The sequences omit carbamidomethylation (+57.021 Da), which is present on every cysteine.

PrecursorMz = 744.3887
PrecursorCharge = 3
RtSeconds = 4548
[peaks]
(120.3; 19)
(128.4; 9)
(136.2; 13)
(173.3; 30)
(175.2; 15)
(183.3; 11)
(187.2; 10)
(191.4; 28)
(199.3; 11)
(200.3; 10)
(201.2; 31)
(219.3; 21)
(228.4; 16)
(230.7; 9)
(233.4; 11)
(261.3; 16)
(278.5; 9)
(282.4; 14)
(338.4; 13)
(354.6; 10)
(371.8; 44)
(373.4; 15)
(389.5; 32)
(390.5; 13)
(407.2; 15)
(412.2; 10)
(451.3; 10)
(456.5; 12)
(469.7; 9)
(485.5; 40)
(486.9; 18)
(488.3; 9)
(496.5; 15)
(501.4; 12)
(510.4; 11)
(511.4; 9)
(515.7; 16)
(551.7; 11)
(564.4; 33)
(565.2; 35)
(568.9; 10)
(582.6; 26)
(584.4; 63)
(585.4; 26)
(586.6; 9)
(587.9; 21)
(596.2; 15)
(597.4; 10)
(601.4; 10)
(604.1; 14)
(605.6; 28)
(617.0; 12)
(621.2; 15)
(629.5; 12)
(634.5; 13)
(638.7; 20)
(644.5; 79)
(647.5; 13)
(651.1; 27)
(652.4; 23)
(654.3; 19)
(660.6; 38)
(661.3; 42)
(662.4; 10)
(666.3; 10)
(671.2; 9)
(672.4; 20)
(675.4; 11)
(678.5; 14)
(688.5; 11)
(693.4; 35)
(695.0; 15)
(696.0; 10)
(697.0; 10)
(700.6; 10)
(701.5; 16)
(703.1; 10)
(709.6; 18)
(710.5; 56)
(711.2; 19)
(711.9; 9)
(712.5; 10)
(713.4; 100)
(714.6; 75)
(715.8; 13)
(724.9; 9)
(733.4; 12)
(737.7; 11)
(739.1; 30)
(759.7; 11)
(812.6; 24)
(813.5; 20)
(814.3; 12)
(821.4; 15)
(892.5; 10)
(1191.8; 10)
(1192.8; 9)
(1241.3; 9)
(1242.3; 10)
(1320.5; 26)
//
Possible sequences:
* AFLDFHSLPYQ(+0.98)VVEVNPVR (prob. 0.85)
* AFLDFHSLPYQVVEVNPVR via the M+1 peak (prob. 0.05)
Either deamidation, or the instrument picked a heavier isotope.
Calculated monoisotopic mass: 2230.1423 Da
Error: +0.9 ppm
Intensity explained: 26%
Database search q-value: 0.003
Protein: Prostaglandin E synthase 2 (Ptges2, Q8BWM0)
Measured neutral mass: 2230.144 Da
Assignments (top candidate):
y1: 175.2
y4: 485.5
y5: 584.4
y6: 713.4
y7: 812.6
y8++: 456.5
y11++: 651.1
b2: 219.3
b10: 1191.8
b11++: 661.3
b12++: 710.5
b2-H2O: 201.2
immonium F: 120.3
immonium Y: 136.2
y5 iso1: 585.4
b10 iso1: 1192.8

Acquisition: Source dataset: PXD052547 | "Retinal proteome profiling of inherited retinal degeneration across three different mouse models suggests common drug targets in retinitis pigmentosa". Species of origin: Mus musculus. Recorded for this sample: material: retina; genotype: RhoP23H/WT heterozygous; health: retinitis pigmentosa model (autosomal dominant). Digestion of the proteins employed trypsin. These are HCD spectra acquired on Orbitrap Fusion Lumos. Fragment m/z values are accurate only to about 0.5.